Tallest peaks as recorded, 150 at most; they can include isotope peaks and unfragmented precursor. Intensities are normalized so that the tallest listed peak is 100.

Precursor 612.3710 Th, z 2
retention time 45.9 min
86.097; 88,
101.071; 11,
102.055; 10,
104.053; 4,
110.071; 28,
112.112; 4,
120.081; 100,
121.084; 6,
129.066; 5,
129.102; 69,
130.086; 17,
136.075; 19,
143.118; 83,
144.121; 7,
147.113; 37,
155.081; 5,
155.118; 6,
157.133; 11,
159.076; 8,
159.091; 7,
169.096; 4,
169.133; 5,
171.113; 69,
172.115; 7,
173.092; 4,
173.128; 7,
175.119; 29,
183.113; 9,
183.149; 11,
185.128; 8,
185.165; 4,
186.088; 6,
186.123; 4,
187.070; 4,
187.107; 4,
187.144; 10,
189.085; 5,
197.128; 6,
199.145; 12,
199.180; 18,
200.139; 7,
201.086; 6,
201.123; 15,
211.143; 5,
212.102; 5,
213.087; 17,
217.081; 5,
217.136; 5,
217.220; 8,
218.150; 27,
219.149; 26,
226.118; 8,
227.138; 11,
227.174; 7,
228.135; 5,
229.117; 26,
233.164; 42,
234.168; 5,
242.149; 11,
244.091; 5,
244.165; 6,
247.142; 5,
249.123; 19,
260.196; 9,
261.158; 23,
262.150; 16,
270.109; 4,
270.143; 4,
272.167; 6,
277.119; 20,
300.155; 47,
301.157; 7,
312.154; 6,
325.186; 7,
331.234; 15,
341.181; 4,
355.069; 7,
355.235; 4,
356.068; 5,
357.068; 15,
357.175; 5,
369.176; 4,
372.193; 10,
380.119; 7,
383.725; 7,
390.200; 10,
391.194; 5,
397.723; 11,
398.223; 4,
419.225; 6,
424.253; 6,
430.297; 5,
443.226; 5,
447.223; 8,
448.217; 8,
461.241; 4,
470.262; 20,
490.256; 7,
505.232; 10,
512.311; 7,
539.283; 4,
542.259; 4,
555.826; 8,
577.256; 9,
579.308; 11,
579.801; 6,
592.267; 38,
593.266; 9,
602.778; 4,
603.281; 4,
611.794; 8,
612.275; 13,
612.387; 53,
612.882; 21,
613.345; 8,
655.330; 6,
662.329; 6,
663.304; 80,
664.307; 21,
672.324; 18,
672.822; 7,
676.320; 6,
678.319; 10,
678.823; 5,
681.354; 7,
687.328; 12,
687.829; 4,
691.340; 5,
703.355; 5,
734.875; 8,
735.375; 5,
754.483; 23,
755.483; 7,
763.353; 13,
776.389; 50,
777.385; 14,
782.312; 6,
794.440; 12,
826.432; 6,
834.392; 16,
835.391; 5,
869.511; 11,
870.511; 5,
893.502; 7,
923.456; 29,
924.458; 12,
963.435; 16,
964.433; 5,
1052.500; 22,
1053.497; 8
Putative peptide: (+26)-LSKDPNIVIAK (prob. 50%)
Observed mass: 1222.727 Da
Annotation:
147.113 → y1
218.150 → y2
331.234 → y3
430.297 → y4
754.483 → y7
869.511 → y8
227.138 → b2
355.235 → b3
470.262 → b4
681.354 → b6
341.181 → b6++
794.440 → b7
397.723 → b7++
893.502 → b8
129.102 → y1-H2O
130.086 → y1-NH3
200.139 → y2-H2O
201.123 → y2-NH3
112.112 → a1
199.145 → a2
86.097 → immonium L/I
398.223 → b7++ isotope
755.483 → y7 isotope
870.511 → y8 isotope

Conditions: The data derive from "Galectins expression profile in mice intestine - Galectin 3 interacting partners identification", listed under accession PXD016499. The sample analysed here came from Mus musculus. Recorded for this sample: strain: C57BL/6; material: jejunum enterocytes. Cleavage enzyme: trypsin. Which fragmentation method? HCD.